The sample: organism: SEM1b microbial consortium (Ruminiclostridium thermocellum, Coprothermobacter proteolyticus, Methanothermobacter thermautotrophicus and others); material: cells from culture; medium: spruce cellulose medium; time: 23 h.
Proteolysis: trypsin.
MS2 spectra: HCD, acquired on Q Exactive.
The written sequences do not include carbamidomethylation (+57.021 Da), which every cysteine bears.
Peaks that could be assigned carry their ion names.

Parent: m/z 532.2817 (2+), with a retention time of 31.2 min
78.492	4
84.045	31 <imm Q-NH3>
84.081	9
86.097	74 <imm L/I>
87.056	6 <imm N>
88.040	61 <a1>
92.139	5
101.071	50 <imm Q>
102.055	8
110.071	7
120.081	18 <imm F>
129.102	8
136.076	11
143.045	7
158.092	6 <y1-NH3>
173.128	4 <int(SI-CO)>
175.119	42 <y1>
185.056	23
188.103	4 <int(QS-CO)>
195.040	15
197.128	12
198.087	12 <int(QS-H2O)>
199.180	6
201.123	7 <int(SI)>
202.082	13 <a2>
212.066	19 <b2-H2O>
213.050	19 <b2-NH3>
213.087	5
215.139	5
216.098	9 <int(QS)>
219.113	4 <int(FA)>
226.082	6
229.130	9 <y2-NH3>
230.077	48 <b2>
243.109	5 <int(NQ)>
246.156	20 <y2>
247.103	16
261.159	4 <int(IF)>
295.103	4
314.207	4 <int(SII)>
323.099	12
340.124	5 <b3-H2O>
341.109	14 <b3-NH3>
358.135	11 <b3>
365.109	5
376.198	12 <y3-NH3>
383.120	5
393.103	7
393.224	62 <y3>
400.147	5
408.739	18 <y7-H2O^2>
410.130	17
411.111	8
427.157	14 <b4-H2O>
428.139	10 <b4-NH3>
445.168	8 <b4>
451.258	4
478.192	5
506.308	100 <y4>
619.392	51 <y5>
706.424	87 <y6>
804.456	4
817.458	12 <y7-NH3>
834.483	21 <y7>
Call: DNQSIIFAR [99%]
PTMs: none
Intensity explained: 80%
Backbone bonds with an ion: 7 of 8
Protein: DUF1911 domain-containing protein (Cthe_2855, A3DJC5)
Measured neutral mass: 1062.549 Da
Residues the ladder does not order: D1-N2